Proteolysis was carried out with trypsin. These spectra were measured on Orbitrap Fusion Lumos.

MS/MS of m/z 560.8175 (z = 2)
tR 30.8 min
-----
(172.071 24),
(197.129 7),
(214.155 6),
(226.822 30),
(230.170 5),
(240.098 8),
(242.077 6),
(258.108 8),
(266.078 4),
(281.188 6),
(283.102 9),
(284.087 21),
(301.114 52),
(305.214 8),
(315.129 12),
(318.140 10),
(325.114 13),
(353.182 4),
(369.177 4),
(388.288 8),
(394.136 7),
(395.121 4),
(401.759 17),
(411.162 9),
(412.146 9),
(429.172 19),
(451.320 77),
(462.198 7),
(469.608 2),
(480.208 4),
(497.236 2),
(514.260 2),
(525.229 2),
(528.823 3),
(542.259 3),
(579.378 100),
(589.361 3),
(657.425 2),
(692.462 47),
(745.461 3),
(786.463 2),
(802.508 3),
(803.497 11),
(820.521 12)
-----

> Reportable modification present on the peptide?
Yes, it carries a TMTpro tag on K7.

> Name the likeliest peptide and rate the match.
NGEQIQK(+304.21)
Match confidence: almost certain, 98%

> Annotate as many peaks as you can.
172.071 (b2) | 240.098 (int(EQ-H2O)) | 258.108 (int(EQ)) | 283.102 (b3-H2O) | 284.087 (b3-NH3) | 301.114 (b3) | 305.214 (cleaved tag) | 315.129 (int(GEQ)) | 411.162 (b4-H2O) | 412.146 (b4-NH3) | 429.172 (b4) | 451.320 (y1) | 514.260 (a5) | 525.229 (b5-NH3) | 542.259 (b5) | 579.378 (y2) | 692.462 (y3) | 802.508 (y4-H2O) | 803.497 (y4-NH3) | 820.521 (y4)

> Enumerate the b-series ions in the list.
b2, b3, b4 and b5.

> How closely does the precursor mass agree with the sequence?
By calculation the m/z is 560.8177, which means an error of -0.4 ppm.

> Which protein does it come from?
Uncharacterized conserved (Bd1075, Q6MNZ7), residues 67 to 73.

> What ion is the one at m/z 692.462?
That's y3 at m/z 692.462, in other words the last 3 residues (IQK), charge 1+.